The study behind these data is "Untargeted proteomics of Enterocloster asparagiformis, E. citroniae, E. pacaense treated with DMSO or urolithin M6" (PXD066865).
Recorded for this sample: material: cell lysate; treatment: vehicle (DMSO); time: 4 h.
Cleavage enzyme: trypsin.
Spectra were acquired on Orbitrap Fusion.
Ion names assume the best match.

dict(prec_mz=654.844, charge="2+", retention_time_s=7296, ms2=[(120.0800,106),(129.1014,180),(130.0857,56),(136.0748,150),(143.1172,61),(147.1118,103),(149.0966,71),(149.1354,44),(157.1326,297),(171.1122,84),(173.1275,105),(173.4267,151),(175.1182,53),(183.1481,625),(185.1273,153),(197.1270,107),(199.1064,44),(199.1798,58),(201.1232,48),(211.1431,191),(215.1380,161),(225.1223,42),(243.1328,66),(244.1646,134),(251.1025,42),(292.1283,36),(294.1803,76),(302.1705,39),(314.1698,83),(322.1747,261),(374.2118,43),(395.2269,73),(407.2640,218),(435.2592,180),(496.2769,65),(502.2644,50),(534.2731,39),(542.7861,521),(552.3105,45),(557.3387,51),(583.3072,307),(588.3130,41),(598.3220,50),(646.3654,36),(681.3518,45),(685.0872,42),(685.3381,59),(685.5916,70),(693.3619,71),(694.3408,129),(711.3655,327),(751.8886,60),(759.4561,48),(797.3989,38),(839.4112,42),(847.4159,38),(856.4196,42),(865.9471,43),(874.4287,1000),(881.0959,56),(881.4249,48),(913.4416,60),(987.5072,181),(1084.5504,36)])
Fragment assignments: 120.0800 imm F, 129.1014 y1-H2O, 130.0857 y1-NH3, 136.0748 imm Y, 147.1118 y1, 183.1481 internal-LP-CO, 197.1270 a2, 211.1431 internal-LP, 225.1223 b2, 292.1283 internal-YQ, 294.1803 y2, 322.1747 b3, 395.2269 y3, 407.2640 a4, 435.2592 b4, 496.2769 y4, 502.2644 internal-PIYQ, 534.2731 y9-NH3 2+, 542.7861 y9 2+, 583.3072 y5, 598.3220 b5, 694.3408 y6-NH3, 711.3655 y6, 856.4196 y7-H2O, 874.4287 y7, 987.5072 y8
Likeliest peptide: (pyro)-QLPIYQSTTFK, 99%
Chemical formula: C62H93N13O18
Matched intensity: 66%
Measured neutral mass: 1307.673 Da